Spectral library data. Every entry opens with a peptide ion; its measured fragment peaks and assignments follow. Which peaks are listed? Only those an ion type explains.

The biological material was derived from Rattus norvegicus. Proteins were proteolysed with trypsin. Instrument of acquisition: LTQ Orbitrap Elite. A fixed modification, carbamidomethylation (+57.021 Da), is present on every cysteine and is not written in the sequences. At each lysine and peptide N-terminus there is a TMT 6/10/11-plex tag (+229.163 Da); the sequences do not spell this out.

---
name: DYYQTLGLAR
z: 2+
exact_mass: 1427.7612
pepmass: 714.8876
m_z: [112.0867, 136.0754, 158.0922, 175.1189, 229.1293, 230.1701, 345.1977, 416.2635, 508.2598, 643.3328, 671.3235, 758.4586, 799.3776, 882.4290, 900.4290, 921.5140, 1013.5281, 1070.5406, 1084.5801]
y: [975, 1502, 1794, 7197, 1536, 10000, 2954, 1129, 1794, 741, 1677, 760, 1639, 657, 1655, 1431, 815, 2954, 3434]
label: ["immonium R-17", "immonium Y", "y1-17", "y1", "y2-17", "intact tag", "b1", "y4", "b2", "a3", "b3", "y7", "b4", "b5-18", "b5", "y8", "b6", "b7", "y9"]
Estimated confidence: very high

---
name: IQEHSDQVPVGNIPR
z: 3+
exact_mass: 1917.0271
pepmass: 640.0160
m_z: [101.0716, 110.0719, 169.1336, 175.1190, 197.1287, 203.0663, 230.1702, 255.1450, 272.1717, 315.2588, 331.1253, 343.2542, 368.1929, 369.2111, 376.7249, 385.2565, 403.7209, 412.7267, 461.2350, 470.2404, 471.3134, 481.2770, 525.2640, 534.2697, 556.3203, 572.3607, 583.8044, 600.3556, 655.3885, 709.4221, 735.4156, 737.4146, 752.4417, 851.5111, 939.4729, 962.5432, 979.5677, 1067.5323, 1094.6006, 1181.6311]
y: [595, 2561, 1120, 720, 407, 247, 1838, 957, 961, 323, 310, 616, 1065, 2498, 374, 236, 299, 1091, 1726, 6001, 882, 844, 909, 3774, 2157, 776, 362, 3315, 1063, 287, 366, 884, 10000, 688, 1114, 345, 563, 596, 326, 453]
label: ["immonium Q", "immonium H", "int VP-28", "y1", "int VP", "int SD", "intact tag", "y2-17", "y2", "a1", "int SDQ", "b1", "int PVGN", "b4^2+", "y7^2+", "y3", "b5-18^2+", "b5^2+", "b6-18^2+", "b6^2+", "b2", "int PVGNI", "b7-18^2+", "b7^2+", "y5", "a3", "b8^2+", "b3", "y6", "a4", "y7-17", "b4", "y7", "y8", "b6", "y9-17", "y9", "b7", "y10", "y11"]
Estimated confidence: very high